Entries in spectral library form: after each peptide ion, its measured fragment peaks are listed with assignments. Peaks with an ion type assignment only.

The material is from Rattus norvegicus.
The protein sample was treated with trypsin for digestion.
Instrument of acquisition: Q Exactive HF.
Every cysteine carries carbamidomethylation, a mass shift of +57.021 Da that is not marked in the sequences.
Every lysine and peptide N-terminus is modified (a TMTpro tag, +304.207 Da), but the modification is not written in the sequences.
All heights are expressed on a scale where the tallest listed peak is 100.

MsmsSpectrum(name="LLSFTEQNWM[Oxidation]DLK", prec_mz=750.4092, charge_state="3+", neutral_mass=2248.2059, data=[
    (451.320,100,"y1+"),
    (679.432,76,"y3+"),
    (564.404,56,"y2+"),
    (159.092,54,"Imm-W"),
    (765.484,50,"b4+"),
    (618.415,49,"b3+"),
    (866.531,46,"b5+"),
    (762.470,44,"y4-CH4SO+"),
    (995.577,42,"b6+"),
    (531.383,41,"b2+"),
    (826.467,36,"y4+"),
    (418.299,35,"b1+"),
    (1237.677,34,"b8+"),
    (120.081,34,"Imm-F"),
    (848.521,33,"b5-H2O+"),
    (1123.634,25,"b7+"),
    (747.473,22,"b4-H2O+"),
    (977.564,20,"b6-H2O+"),
    (600.405,16,"b3-H2O+"),
    (305.215,16,"whole tag"),
    (948.550,15,"y5-CH4SO+"),
    (737.490,12,"a4+"),
    (1220.656,9,"b8-NH3+"),
    (390.304,9,"a1+"),
    (1423.755,8,"b9+"),
    (967.579,7,"a6+")
])
Conf.: 99%

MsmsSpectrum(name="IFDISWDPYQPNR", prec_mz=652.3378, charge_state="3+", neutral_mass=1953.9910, data=[
    (774.389,100,"y6+"),
    (680.394,64,"b3+"),
    (159.092,38,"Imm-W"),
    (418.299,22,"b1+"),
    (386.215,20,"y3+"),
    (880.509,18,"b5+"),
    (793.478,17,"b4+"),
    (862.500,15,"b5-H2O+"),
    (677.337,14,"y5+"),
    (889.416,12,"y7+"),
    (120.081,12,"Imm-F"),
    (514.273,8,"y4+"),
    (565.368,8,"b2+"),
    (233.128,8,"int PY-CO"),
    (305.214,7,"whole tag"),
    (369.188,7,"y3-NH3+"),
    (136.076,7,"Imm-Y"),
    (175.119,6,"y1+"),
    (1181.616,6,"b7+"),
    (261.122,6,"int PY"),
    (389.182,5,"int PYQ")
])
Conf.: 99%

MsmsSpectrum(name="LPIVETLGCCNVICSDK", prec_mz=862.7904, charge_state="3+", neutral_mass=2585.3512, data=[
    (813.410,100,"y4+"),
    (926.494,85,"y5+"),
    (418.299,82,"b1+"),
    (628.436,72,"b3+"),
    (727.504,67,"b4+"),
    (957.595,59,"b6+"),
    (856.546,59,"b5+"),
    (939.584,54,"b6-H2O+"),
    (451.320,45,"y1+"),
    (653.380,43,"y3+"),
    (1052.668,43,"b7-H2O+"),
    (1070.679,33,"b7+"),
    (1127.700,33,"b8+"),
    (566.347,24,"y2+"),
    (1660.873,23,"b12+"),
    (305.215,18,"whole tag"),
    (275.081,14,"int CN"),
    (1139.604,13,"y7+"),
    (390.304,11,"a1+"),
    (1025.563,11,"y6+"),
    (1287.732,9,"b9+"),
    (374.149,9,"int CNV"),
    (600.440,8,"a3+"),
    (435.112,8,"int CCN"),
    (515.351,7,"b2+"),
    (1516.687,7,"y10+")
])
Conf.: 99%

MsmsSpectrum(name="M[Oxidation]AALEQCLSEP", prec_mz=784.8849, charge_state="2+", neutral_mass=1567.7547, data=[
    (707.409,100,"b4+"),
    (594.324,94,"b3+"),
    (836.451,92,"b5+"),
    (964.510,47,"b6+"),
    (1124.541,37,"b7+"),
    (116.071,32,"y1+"),
    (772.453,22,"b5-CH4SO+"),
    (227.103,21,"y2-H2O+"),
    (523.287,20,"b2+"),
    (900.512,17,"b6-CH4SO+"),
    (1060.542,14,"b7-CH4SO+"),
    (643.410,12,"b4-CH4SO+"),
    (452.250,10,"b1+"),
    (530.326,10,"b3-CH4SO+"),
    (240.098,9,"int EQ-H2O"),
    (243.134,9,"int LE"),
    (246.127,8,"int CL-CO"),
    (258.109,8,"int EQ"),
    (808.456,7,"a5+"),
    (305.215,7,"whole tag"),
    (217.082,6,"int SE"),
    (679.414,6,"a4+"),
    (274.122,5,"int CL"),
    (289.097,5,"int QC"),
    (936.515,5,"a6+")
])
Conf.: 99%

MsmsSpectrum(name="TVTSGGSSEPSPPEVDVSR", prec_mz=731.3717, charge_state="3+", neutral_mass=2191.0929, data=[
    (898.463,100,"y8+"),
    (1082.549,100,"y10+"),
    (801.410,48,"y7+"),
    (807.453,23,"b6+"),
    (1110.560,21,"b9+"),
    (606.378,20,"b3+"),
    (985.495,15,"y9+"),
    (963.507,15,"b8-H2O+"),
    (693.410,13,"b4+"),
    (750.432,11,"b5+"),
    (894.485,11,"b7+"),
    (361.219,10,"y3+"),
    (406.262,9,"b1+"),
    (1064.536,9,"y10-H2O+"),
    (199.071,9,"int SE-H2O"),
    (675.400,8,"b4-H2O+"),
    (575.315,8,"y5+"),
    (305.214,8,"whole tag"),
    (981.518,8,"b8+"),
    (175.119,7,"y1+"),
    (704.358,6,"y6+"),
    (217.082,5,"int SE")
])
Conf.: 99%